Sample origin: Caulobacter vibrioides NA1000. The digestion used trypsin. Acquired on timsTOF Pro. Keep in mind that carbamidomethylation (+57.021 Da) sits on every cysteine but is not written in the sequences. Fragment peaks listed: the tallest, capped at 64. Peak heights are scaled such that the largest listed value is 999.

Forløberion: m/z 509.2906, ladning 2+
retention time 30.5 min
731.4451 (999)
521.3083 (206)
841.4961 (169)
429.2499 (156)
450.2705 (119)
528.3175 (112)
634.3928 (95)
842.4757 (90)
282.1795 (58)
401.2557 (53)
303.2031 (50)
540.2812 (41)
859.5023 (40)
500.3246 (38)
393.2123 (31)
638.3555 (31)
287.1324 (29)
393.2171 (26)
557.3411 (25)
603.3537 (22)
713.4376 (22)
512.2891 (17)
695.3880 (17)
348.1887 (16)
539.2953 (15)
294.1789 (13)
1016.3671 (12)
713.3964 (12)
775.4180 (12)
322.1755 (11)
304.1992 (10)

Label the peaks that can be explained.
  731.4451 y7
  521.3083 y5
  429.2499 int. PIAF
  450.2705 y4
  528.3175 int. PIAFV
  634.3928 y6
  842.4757 y8-NH3
  282.1795 int. PIA
  303.2031 y3
  859.5023 y8
  287.1324 b3

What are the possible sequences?
SAQPIAFVGK
Posterior probability: 0.99